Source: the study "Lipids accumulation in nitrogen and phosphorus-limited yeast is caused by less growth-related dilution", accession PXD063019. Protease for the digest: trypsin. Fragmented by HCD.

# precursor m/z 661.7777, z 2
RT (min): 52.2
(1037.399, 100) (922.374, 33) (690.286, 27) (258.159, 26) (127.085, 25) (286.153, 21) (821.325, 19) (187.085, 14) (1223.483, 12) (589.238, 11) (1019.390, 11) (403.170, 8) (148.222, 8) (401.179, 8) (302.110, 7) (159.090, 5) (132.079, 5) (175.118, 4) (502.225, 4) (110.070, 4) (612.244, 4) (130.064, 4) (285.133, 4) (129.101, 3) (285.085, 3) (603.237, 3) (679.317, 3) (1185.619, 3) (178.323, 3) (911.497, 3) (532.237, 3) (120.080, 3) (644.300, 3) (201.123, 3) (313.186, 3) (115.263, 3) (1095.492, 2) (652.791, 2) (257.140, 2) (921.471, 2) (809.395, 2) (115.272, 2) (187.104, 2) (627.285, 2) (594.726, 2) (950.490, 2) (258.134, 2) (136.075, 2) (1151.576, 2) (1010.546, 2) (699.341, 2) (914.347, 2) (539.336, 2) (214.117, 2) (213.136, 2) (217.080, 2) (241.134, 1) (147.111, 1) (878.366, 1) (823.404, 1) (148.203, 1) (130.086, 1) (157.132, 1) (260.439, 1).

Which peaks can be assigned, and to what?
175.118 = y1; 403.170 = y2; 589.238 = y4; 690.286 = y5; 821.325 = y6; 922.374 = y7; 1037.399 = y8; 1223.483 = y9; 612.244 = y9++; 286.153 = b2; 401.179 = b3; 502.225 = b4; 1019.390 = y8-H2O; 603.237 = y9-H2O++; 258.159 = a2; 217.080 = internal-DT; 302.110 = internal-WD; 159.090 = Imm-W

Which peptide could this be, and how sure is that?
VWDTMTGEC[+125.0477]R, probability 99%

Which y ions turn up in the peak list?
y1, y2, y4, y5, y6, y7, y8 and y9.

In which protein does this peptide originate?
RHTO0S15e02520g1_1 (RHTO0S_15e02520g, A0A061BIV3, Rhodotorula toruloides), residues 794 to 803; number of other genes with the same peptide: 2.

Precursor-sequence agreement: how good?
The theoretical m/z is 661.7788, which gives an error of -1.7 ppm.